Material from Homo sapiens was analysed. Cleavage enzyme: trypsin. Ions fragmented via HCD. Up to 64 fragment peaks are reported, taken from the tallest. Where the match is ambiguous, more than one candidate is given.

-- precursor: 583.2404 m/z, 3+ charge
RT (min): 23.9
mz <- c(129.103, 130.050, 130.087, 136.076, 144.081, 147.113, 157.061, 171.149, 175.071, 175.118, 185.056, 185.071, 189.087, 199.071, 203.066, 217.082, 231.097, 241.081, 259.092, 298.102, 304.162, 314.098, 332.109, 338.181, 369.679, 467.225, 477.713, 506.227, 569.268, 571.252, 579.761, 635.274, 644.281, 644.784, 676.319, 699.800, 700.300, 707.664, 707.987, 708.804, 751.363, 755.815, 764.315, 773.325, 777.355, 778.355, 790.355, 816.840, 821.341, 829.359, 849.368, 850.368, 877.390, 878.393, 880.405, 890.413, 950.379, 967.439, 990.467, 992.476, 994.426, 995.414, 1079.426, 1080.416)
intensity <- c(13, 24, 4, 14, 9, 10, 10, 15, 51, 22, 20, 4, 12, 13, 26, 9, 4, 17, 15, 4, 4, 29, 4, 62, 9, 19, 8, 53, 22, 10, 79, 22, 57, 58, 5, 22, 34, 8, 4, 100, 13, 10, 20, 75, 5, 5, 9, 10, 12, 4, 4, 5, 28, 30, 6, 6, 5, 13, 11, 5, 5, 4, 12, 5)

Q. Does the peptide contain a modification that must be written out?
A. No.

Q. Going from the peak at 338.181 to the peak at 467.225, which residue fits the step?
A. Measured gap 129.044 versus residue mass 129.043: a match to glutamate (E).

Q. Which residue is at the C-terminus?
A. R, that is, arginine.

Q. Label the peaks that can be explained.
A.
  175.118 y(1) +R
  338.181 y(2) +Y
  467.225 y(3) +E
  369.679 y(5)^2+ +RD
  477.713 y(7)^2+ +SE
  506.227 y(8)^2+ +G
  579.761 y(9)^2+ +F
  644.281 y(10)^2+ +E
  708.804 y(11)^2+ +E
  773.325 y(12)^2+ +E
  816.840 y(13)^2+ +S
  203.066 b(2) +DS
  332.109 b(3) +E
  850.368 y(6)-17
  994.426 y(8)-17
  571.252 y(9)-17^2+
  635.274 y(10)-18^2+
  699.800 y(11)-18^2+
  764.315 y(12)-18^2+
  185.056 b(2)-18
  314.098 b(3)-18
  175.071 a(2)
  189.087 int. SE-28
  199.071 int. SE-18
  217.082 int. SE
  231.097 int. EE-28
  241.081 int. EE-18
  259.092 int. EE
  136.076 imm(Y)
  644.784 y(10)^2+ M+1
  700.300 y(11)-18^2+ M+1

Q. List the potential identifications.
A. DSEEEFGSERDEYR
Assignment confidence: 99%
Alternative assignments: none

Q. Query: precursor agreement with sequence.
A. Calculated m/z: 583.2396; error: +1.4 ppm.

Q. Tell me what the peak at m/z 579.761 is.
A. m/z 579.761 is due to y(9)^2+, that is, the last 9 residues (FGSERDEYR), charge 2+.